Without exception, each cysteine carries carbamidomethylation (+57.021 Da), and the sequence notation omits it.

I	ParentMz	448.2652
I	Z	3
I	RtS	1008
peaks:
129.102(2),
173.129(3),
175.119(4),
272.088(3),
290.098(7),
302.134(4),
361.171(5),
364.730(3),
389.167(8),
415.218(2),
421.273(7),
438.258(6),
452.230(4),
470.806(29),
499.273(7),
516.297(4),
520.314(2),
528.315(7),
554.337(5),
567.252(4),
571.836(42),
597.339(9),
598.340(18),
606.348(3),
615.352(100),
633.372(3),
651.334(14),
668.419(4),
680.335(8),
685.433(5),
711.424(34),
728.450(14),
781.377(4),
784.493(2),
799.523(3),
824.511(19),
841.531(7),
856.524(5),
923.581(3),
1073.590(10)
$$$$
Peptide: ISSDVIIVANRR [99%]
Calculated mass: 1341.7728 Da
Share of listed intensity explained: 78%
Bond coverage: 8 of 11
Protein match: 40S ribosomal protein S7 (PPAR00522_LOCUS22298, A0A7S0YU64)
Measured neutral mass: 1341.774 Da
Annotation:
  615.352 y11(2+)
  571.836 y10(2+)
  711.424 y6-17
  470.806 y8(2+)
  824.511 y7-17
  598.340 y5-17
  728.450 y6
  389.167 internal SSDV
  290.098 internal SSD
  841.531 y7
  528.315 y9(2+)
  499.273 y4-17
  421.273 y7(2+)
  302.134 internal SDV
  175.119 y1
  516.297 y4
  606.348 y11-18(2+)
  923.581 y8-17
  364.730 y6(2+)
  173.129 a2
  272.088 internal SSD-18
  415.218 internal SDVI

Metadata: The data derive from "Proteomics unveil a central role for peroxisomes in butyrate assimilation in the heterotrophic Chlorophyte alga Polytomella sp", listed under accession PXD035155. The sample derives from Polytomella sp. SAG 198.80. Sample conditions: strain: SAG 198.80; material: cells; medium: HBP medium with butyrate (1 gC/L); time: exponential growth phase. Protein cleavage by trypsin. These spectra were measured on Q Exactive HF.